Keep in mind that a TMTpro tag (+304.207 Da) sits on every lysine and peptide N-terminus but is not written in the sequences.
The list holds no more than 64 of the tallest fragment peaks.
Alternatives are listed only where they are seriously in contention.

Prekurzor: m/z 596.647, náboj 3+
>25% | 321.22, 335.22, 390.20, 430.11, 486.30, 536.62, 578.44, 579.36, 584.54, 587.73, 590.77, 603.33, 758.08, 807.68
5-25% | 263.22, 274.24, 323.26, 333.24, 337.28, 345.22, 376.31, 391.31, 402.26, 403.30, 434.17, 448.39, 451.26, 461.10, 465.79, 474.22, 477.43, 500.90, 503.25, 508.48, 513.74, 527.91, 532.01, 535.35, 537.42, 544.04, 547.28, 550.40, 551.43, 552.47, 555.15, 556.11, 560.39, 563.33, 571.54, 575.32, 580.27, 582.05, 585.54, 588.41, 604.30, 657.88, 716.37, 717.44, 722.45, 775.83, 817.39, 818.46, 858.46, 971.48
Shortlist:
  YNM[+15.9949]ELTLEEAVR [90%]
Calculated mass: 1786.9096 Da | Explained intensity: 32% | Bonds covered: 8 of 11 | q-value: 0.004 | Order not fixed by the main ion series: Y1-E4
Assignments:
274.24 y2
345.22 y3
474.22 y4
603.33 y5
716.37 y6
817.39 y7
465.79 y8++
858.46 b4
971.48 b5
657.88 b8++
722.45 b9++
758.08 b10++
807.68 b11++
527.91 b6-H2O++
584.54 b7-H2O++
590.77 p-H2O+++
604.30 y5 iso1
717.44 y6 iso1
818.46 y7 iso1

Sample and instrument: Proteolysis was carried out with trypsin. Acquired on Orbitrap Fusion Lumos with CID. The fragment scans are low resolution (about ±0.5 m/z).